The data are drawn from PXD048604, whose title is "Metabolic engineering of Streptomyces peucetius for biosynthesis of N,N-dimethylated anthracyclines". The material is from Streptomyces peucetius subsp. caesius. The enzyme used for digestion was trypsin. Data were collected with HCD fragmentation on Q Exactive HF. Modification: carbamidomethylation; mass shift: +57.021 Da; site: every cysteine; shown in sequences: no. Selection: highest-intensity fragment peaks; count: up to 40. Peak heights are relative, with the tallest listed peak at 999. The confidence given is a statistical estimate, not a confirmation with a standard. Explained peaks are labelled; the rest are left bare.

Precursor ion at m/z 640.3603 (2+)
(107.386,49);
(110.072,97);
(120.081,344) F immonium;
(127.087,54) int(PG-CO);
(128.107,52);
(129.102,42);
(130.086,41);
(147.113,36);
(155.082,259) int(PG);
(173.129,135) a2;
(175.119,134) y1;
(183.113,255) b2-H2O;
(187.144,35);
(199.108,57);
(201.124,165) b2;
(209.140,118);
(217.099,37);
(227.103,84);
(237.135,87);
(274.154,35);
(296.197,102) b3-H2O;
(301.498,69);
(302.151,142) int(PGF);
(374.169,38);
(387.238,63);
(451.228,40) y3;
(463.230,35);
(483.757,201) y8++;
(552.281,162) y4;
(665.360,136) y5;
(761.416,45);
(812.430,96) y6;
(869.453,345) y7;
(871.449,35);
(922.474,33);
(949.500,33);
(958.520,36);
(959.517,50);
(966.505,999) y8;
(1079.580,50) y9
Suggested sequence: VTIPGFLTFER (99%)
Calculated mass: 1278.6972 Da; Mass error: +6.9 ppm; Cleavages seen: 8 of 10; Protein match: HU family DNA-binding protein (OGH68_13450, A0ABY6I5X0); Protein positions: 43-53; Order not fixed by the main ion series: V1-T2, F9-E10